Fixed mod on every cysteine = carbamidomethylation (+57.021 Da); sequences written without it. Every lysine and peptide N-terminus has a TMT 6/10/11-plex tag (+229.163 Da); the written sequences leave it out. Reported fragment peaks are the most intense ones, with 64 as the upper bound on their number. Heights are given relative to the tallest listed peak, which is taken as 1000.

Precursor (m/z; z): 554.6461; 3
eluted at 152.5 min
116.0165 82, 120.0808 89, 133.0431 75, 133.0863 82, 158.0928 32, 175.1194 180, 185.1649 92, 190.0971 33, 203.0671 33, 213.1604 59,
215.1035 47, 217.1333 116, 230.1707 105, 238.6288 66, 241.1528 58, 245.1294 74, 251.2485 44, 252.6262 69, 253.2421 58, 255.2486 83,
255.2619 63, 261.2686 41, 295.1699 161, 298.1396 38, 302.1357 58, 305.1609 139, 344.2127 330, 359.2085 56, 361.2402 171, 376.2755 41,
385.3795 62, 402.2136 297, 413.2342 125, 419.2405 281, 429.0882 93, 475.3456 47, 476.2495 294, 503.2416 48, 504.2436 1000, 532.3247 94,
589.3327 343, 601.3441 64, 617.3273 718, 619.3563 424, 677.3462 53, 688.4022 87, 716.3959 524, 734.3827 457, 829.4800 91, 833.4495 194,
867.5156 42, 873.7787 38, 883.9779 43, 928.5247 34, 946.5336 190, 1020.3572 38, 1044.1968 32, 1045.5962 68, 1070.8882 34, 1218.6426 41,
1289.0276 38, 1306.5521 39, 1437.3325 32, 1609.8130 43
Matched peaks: y1 +R 175.1194, y3 +PF 419.2405, y4 +L 532.3247, y5 +S 619.3563, y6 +D 734.3827, y7 +V 833.4495, y8 +L 946.5336, y9 +V 1045.5962, b1 +N 344.2127, b2 +C 504.2436, b3 +I 617.3273, b4 +V 716.3959, b5 +L 829.4800, y1-NH3 158.0928, y2-NH3 305.1609, y3-NH3 402.2136, y5-H2O 601.3441, y8-H2O 928.5247, a2 476.2495, a3 589.3327, a4 688.4022, internal IV-CO 185.1649, internal DS 203.0671, internal IV 213.1604, internal VD 215.1035, internal PF-CO 217.1333, internal PF 245.1294, internal VDS 302.1357, Imm-F 120.0808, Imm-C(cam) 133.0431, tag ion 230.1707
Rank 1: NCIVLVDSLPFR, probability 99%
Modified residues: only the fixed ones
Molecular formula: C72[13C]4H125N18[15N]O20S
Share of listed intensity explained: 77%
Bonds covered: 10 of 11
From protein: 40S ribosomal protein S8 (A0A3Q2EBP2)
Protein positions: 129-140
Species: Cyprinodon variegatus

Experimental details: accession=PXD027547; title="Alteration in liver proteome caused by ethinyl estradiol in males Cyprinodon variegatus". Species sampled: Cyprinodon variegatus. Recorded for this sample: run type: fraction series; material: liver; sex: male; TMT mix: 5 ethinyl estradiol 100 ng/L pools and 5 solvent control (DMSO) pools; time: 7 days exposure. The digesting enzyme was trypsin. Spectra from LTQ Orbitrap Elite.